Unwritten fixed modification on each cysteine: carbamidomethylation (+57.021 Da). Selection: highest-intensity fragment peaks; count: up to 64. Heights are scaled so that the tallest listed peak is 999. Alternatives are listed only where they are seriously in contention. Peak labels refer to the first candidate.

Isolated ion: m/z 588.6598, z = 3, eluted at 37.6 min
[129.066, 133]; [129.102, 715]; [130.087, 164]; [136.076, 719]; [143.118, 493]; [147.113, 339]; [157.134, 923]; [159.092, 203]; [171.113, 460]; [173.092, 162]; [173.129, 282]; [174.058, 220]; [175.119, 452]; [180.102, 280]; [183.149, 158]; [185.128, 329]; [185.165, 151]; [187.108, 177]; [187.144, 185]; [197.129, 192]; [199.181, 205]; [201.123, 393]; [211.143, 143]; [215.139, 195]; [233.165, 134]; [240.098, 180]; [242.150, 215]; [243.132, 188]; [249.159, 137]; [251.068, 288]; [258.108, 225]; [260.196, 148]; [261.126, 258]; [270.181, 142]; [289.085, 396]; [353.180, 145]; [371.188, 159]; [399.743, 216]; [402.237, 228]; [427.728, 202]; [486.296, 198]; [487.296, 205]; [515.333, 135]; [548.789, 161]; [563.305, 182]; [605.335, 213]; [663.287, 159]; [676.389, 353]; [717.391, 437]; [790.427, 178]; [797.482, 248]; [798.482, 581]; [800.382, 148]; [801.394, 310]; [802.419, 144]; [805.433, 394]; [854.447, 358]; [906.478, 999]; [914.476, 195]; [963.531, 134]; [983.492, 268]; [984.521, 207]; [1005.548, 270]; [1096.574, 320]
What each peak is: 157.134 (a2), 175.119 (y1), 717.391 (y6), 854.447 (y7), 185.128 (b2), 1096.574 (y9), 983.492 (y8), 605.335 (y10++), 427.728 (y7++), 790.427 (y13++), 548.789 (y9++), 515.333 (y4)
Call: AIEQIILEHSDILNR - very high, 99%
Chemical formula: C77H130N22O25
Bond coverage: 8 of 14
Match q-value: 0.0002
Precursor neutral mass: 1762.958 Da
Residues whose order the peaks leave open: A1-I2, E3-I5, S10-D11, I12-N14

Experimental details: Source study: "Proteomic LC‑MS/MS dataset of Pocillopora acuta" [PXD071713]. Species sampled: Pocillopora acuta. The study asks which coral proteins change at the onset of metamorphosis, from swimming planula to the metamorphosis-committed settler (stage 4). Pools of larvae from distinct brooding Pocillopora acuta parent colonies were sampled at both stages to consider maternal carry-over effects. Peptides were produced with trypsin as the protease. Instrument = Q Exactive HF; fragmentation = HCD.